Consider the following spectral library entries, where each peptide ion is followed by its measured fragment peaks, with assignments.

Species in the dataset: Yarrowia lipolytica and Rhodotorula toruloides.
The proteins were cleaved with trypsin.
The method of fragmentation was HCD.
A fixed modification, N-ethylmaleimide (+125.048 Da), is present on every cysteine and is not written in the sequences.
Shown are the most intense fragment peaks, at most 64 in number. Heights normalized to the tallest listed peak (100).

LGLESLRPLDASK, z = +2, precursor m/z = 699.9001
110.070 Th, 6
120.081 Th, 7
129.101 Th, 15 y1-H2O
130.086 Th, 11 y1-NH3
136.074 Th, 10
147.112 Th, 29 y1
171.112 Th, 9 b2
178.312 Th, 10
178.329 Th, 9
185.128 Th, 19
187.144 Th, 11
200.102 Th, 9
215.138 Th, 6 int. LE-CO
216.134 Th, 9 y2-H2O
231.097 Th, 6
234.144 Th, 24 y2
239.176 Th, 6
243.133 Th, 6 int. LE
273.191 Th, 7
284.197 Th, 9 b3
300.155 Th, 8 int. GLE
305.182 Th, 50 y3
384.225 Th, 15
404.214 Th, 7
413.239 Th, 8 b4
450.717 Th, 6
451.719 Th, 7
466.213 Th, 6
486.751 Th, 6
497.307 Th, 7
517.299 Th, 6
558.300 Th, 12 y10++
581.215 Th, 6
583.305 Th, 6
591.815 Th, 7
614.849 Th, 40 y11++
630.347 Th, 26 y6
643.359 Th, 38 y12++
671.367 Th, 6
682.388 Th, 8
690.895 Th, 46 precursor-H2O++
717.409 Th, 9
769.452 Th, 32 b7
786.447 Th, 10 y7
851.441 Th, 7
899.527 Th, 14 y8
902.491 Th, 53
965.512 Th, 8
969.516 Th, 7
971.452 Th, 6
979.597 Th, 7 b9
981.519 Th, 9
983.473 Th, 6
986.562 Th, 34 y9
1015.574 Th, 29
1094.618 Th, 100 b10
1097.567 Th, 6
1115.598 Th, 36 y10
1165.652 Th, 37 b11
1183.628 Th, 7
1228.692 Th, 7 y11
1252.680 Th, 38 b12
1270.703 Th, 6
1285.711 Th, 15 y12
Est. probability: 0.99

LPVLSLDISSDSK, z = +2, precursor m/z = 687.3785
120.080 Th, 4
129.102 Th, 3 y1-H2O
136.074 Th, 3
151.504 Th, 3
155.904 Th, 3
161.416 Th, 3
163.240 Th, 3
169.132 Th, 20 int. PV-CO
174.937 Th, 3
175.118 Th, 7
178.320 Th, 25
183.148 Th, 20 a2
197.127 Th, 26 int. PV
211.143 Th, 29 b2
234.144 Th, 18 y2
262.606 Th, 4
310.211 Th, 44 b3
395.300 Th, 8 a4
419.744 Th, 4
423.295 Th, 18 b4
492.313 Th, 6 b5-H2O
510.328 Th, 5 b5
523.232 Th, 14 y5
621.834 Th, 4 y12-H2O++
630.835 Th, 85 y12++
630.953 Th, 4
636.318 Th, 12 y6
669.333 Th, 4
670.333 Th, 10
678.373 Th, 8 precursor-H2O++
738.440 Th, 9 b7
751.346 Th, 28 y7
864.430 Th, 25 y8
951.459 Th, 84 y9
985.559 Th, 6
1064.285 Th, 7
1064.543 Th, 100 y10
1140.614 Th, 7 b11
1163.609 Th, 51 y11
1260.659 Th, 12 y12
Est. probability: 0.99

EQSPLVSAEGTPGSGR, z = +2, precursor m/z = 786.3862
110.071 Th, 26
111.567 Th, 5
120.962 Th, 6
123.331 Th, 6
123.996 Th, 5
124.358 Th, 6
141.312 Th, 6
158.093 Th, 8 y1-NH3
175.119 Th, 64 y1
178.320 Th, 37
209.103 Th, 15
211.144 Th, 17
221.281 Th, 7
240.099 Th, 12 b2-H2O
246.156 Th, 84
258.108 Th, 23 b2
298.178 Th, 9 int. SPL
310.215 Th, 9 int. PLV
317.194 Th, 100
329.181 Th, 10
357.178 Th, 9
360.098 Th, 12
408.424 Th, 8
424.184 Th, 8 b4-H2O
448.236 Th, 68
473.248 Th, 25 y5
494.240 Th, 28
509.273 Th, 8
537.273 Th, 20 b5-H2O
563.264 Th, 69
565.275 Th, 50
608.319 Th, 64
614.326 Th, 13 y13++
631.320 Th, 13 y7
657.846 Th, 13 y14++
674.298 Th, 14
691.323 Th, 95
715.278 Th, 11
716.269 Th, 14
717.275 Th, 15
727.345 Th, 9
776.816 Th, 12
777.307 Th, 13
797.362 Th, 24
820.353 Th, 10
831.404 Th, 20 y9
837.365 Th, 10
838.362 Th, 14
852.342 Th, 10
854.386 Th, 63
855.391 Th, 87
856.381 Th, 13
879.334 Th, 22
880.334 Th, 23
918.433 Th, 96 y10
1005.419 Th, 9
1006.382 Th, 11
1017.497 Th, 34 y11
1059.449 Th, 9
1123.417 Th, 25
1211.447 Th, 10
1214.495 Th, 24
1227.637 Th, 35 y13
1314.669 Th, 19 y14
Est. probability: 0.99

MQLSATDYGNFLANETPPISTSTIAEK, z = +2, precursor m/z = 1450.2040
123.083 Th, 1
127.066 Th, 3
127.075 Th, 2
147.112 Th, 2 y1
178.314 Th, 11
214.592 Th, 1
229.806 Th, 2
258.143 Th, 2 y2-H2O
259.491 Th, 1
260.105 Th, 5 b2
276.157 Th, 2 y2
287.348 Th, 1
347.191 Th, 15 y3
373.192 Th, 4 b3
513.244 Th, 2 b5-H2O
561.325 Th, 2 y5
648.356 Th, 6 y6
747.329 Th, 4 b7
749.400 Th, 8 y7
779.429 Th, 2
797.439 Th, 3
836.435 Th, 13 y8
875.628 Th, 2
882.392 Th, 2
892.390 Th, 4 b8-H2O
910.401 Th, 3 b8
951.450 Th, 2
997.512 Th, 3
1040.484 Th, 3
1046.574 Th, 7 y10
1064.452 Th, 2 b10-NH3
1081.468 Th, 2 b10
1125.610 Th, 3 y11-H2O
1143.624 Th, 100 y11
1211.501 Th, 3 b11-NH3
1228.525 Th, 8 b11
1244.672 Th, 16 y12
1323.588 Th, 2 b12-H2O
1324.572 Th, 3 b12-NH3
1341.618 Th, 4 b12
1355.698 Th, 2 y13-H2O
1373.704 Th, 8 y13
1394.648 Th, 3 b13-H2O
1412.653 Th, 4 b13
1441.216 Th, 4 precursor-H2O++
1441.689 Th, 2 precursor-NH3++
1487.754 Th, 17 y14
1558.793 Th, 18 y15
1637.757 Th, 2
1655.724 Th, 3 b15
1671.883 Th, 9 y16
1738.755 Th, 3 b16-H2O
1756.782 Th, 6 b16
1818.921 Th, 3 y17
1989.992 Th, 4 y19
Est. probability: 0.99